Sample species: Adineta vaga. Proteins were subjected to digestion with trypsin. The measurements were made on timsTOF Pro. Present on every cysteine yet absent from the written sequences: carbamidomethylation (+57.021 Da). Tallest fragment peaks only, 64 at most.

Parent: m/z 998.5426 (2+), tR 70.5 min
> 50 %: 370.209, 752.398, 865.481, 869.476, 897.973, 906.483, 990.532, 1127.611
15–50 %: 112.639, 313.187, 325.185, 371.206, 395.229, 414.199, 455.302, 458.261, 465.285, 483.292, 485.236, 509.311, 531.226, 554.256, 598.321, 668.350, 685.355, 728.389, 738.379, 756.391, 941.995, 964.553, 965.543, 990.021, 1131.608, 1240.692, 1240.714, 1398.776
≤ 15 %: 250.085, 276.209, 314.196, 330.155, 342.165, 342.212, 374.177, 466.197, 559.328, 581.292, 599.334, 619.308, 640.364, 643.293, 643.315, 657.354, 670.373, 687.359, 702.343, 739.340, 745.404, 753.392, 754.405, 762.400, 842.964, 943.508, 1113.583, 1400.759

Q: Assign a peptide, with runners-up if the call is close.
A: LAQGIDSALYVINEAYKK
Probability correct: 0.99

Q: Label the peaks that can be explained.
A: 313.187 = b3, 342.212 = a4, 370.209 = b4, 414.199 = int. QGID, 455.302 = a5, 465.285 = b5-18, 483.292 = b5, 509.311 = y4, 581.292 = b6-17, 598.321 = b6, 657.354 = a7, 685.355 = b7, 738.379 = b8-18, 752.398 = y6, 756.391 = b8, 865.481 = y7, 869.476 = b9, 897.973 = y16-17(2+), 906.483 = y16(2+), 941.995 = y17(2+), 964.553 = y8, 990.021 = precursor-17(2+), 1113.583 = b11-18, 1127.611 = y9, 1131.608 = b11, 1240.692 = y10, 1398.776 = y12